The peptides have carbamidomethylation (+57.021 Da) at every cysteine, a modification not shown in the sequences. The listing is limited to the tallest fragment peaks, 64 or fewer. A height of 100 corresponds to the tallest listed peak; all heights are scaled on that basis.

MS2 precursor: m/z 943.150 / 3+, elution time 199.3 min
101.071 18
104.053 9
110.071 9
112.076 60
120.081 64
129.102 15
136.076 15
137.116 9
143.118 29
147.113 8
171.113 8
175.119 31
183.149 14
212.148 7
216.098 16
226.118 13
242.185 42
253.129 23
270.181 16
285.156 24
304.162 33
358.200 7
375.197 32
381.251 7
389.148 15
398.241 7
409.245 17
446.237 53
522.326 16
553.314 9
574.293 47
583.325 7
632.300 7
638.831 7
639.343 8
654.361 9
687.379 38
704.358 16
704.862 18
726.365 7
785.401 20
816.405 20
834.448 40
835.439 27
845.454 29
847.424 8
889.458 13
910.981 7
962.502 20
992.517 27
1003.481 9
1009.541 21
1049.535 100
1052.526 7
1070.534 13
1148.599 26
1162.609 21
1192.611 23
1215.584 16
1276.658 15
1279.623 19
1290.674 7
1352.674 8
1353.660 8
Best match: [Carbamyl]-KIQASTMAFKQMEQISQFLQAAER
ID confidence: 0.98
Formula: C122H199N35O38S2
Matched intensity: 47%
Bond coverage: 13 of 23
Protein: Transgelin-2 (TAGLN2, P37802)
Residues: 79-102
Order not shown by the fragments: K1-Q11
Interpreted peaks: y1 175.119, y2 304.162, y3 375.197, y4 446.237, y5 574.293, y6 687.379, y7 834.448, y8 962.502, y9 1049.535, y10 1162.609, y11 1290.674, b11^2 639.343, b12^2 704.862, b5-H2O 553.314, b6-H2O 654.361, b7-H2O 785.401, int. SQ 216.098, int. QME 389.148, Imm-Q 101.071, Imm-M 104.053, Imm-F 120.081

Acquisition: In terms of species, the sample is from Homo sapiens. Experimental condition: material: prostate tissue, FFPE radical prostatectomy; method: Super-SILAC spike-in standard, Q Exactive; extract: whole cell protein extract, FASP digest, SAX fractionation. Digestion: trypsin. Fragmentation type: HCD.